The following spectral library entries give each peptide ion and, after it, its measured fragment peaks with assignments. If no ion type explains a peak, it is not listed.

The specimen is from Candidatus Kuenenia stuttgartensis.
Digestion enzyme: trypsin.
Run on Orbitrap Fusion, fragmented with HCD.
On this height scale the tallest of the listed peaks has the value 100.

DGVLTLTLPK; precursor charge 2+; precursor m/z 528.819
129.103(9%) y1-H2O, 145.062(4%) a2, 147.114(6%) y1, 173.057(19%) b2, 185.166(6%) VL-CO internal, 187.145(7%) LT-CO internal, 197.130(5%) LT-H2O internal, 213.161(3%) VL internal
215.140(13%) LT internal, 226.156(9%) y2-H2O, 244.131(28%) a3, 244.167(76%) y2, 272.126(61%) b3, 298.178(11%) TLT-H2O internal, 310.214(7%) LTL-H2O internal, 316.189(10%) TLT internal
328.225(3%) LTL internal, 357.252(14%) y3, 384.257(4%) y7-H2O(2+), 385.211(4%) b4, 429.273(16%) LTLT internal, 433.792(3%) y8-H2O(2+), 458.300(18%) y4, 468.248(6%) b5-H2O
571.385(24%) y5, 654.422(2%) y6-H2O, 672.433(81%) y6, 767.507(10%) y7-H2O, 785.517(100%) y7
ID confidence: secure

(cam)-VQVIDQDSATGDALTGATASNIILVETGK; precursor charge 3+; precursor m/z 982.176
129.103(49%) a1, 157.097(8%) b1, 204.135(12%) y2, 257.162(9%) a2, 274.105(22%) DSA internal, 285.157(100%) b2, 305.183(27%) y3, 345.142(16%) ATGD internal
384.226(97%) b3, 416.216(23%) y4-H2O, 434.226(65%) y4, 497.311(45%) b4, 533.296(33%) y5, 612.338(20%) b5, 646.380(46%) y6, 740.397(15%) b6
759.465(29%) y7, 855.425(27%) b7, 872.548(9%) y8, 924.448(13%) b8-H2O, 942.457(12%) b8, 986.593(20%) y9, 995.484(33%) b9-H2O, 1013.494(12%) b9
1073.625(63%) y10, 1114.544(13%) b10, 1144.663(42%) y11, 1245.710(49%) y12, 1286.592(9%) b12, 1316.745(16%) y13, 1357.631(14%) b13, 1373.770(54%) y14
1474.817(38%) y15, 1587.901(9%) y16
ID confidence: probable

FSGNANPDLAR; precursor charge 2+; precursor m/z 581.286
120.082(53%) Imm-F, 172.073(5%) GN internal, 175.120(11%) y1, 186.088(4%) NA internal, 207.114(28%) a2, 217.098(8%) b2-H2O, 235.109(15%) b2, 246.157(5%) y2
259.105(7%) SGN internal, 274.120(8%) b3-H2O, 286.165(5%) y5(2+), 330.142(5%) SGNA internal, 359.242(23%) y3, 389.147(5%) b4-NH3, 406.174(3%) b4, 460.185(3%) b5-NH3
474.269(6%) y4, 477.212(6%) b5, 554.296(4%) y5-NH3, 571.323(100%) y5, 668.340(7%) y6-NH3, 685.366(47%) y6, 756.404(33%) y7, 870.447(13%) y8
910.443(8%) y9-NH3, 927.469(53%) y9, 997.475(9%) y10-NH3, 1014.501(28%) y10
ID confidence: secure